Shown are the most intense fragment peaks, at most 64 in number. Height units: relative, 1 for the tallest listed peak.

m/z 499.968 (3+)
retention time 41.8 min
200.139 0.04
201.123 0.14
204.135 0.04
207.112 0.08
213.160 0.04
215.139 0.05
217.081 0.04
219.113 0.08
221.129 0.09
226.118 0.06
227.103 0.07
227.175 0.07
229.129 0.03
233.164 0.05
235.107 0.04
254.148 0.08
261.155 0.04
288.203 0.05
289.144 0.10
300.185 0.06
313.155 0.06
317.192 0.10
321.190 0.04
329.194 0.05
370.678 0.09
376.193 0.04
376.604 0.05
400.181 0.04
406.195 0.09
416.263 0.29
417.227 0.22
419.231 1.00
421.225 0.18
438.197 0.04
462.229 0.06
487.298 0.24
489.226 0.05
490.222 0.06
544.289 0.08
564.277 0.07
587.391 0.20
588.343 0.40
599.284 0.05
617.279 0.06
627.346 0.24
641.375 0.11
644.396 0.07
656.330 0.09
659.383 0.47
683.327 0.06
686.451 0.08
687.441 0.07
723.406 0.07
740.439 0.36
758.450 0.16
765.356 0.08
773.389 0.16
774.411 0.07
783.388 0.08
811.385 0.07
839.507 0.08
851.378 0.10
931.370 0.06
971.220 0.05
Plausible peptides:
* [Carbamidomethyl]-SGKSPILVATAVAAR | speculative
* SGK[Carbamidomethyl]SPILVATAVAAR | speculative
Observed mass: 1496.882 Da
Labelled peaks, taking the likeliest candidate: 317.192: y(3) +AAR, 416.263: y(4) +V, 487.298: y(5) +A, 588.343: y(6) +T, 659.383: y(7) +A, 758.450: y(8) +V, 627.346: b(6), 740.439: b(7) +L, 839.507: b(8) +V, 229.129: y(2)-NH3, 641.375: y(7)-H2O, 321.190: y(7)-H2O 2+, 313.155: b(3)-NH3, 400.181: b(4)-NH3, 723.406: b(7)-NH3

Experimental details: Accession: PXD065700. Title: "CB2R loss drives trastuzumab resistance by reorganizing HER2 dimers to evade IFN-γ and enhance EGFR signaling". Origin (species): Homo sapiens. Cleavage enzyme: trypsin. The spectra come from Q Exactive, and fragmentation was by HCD.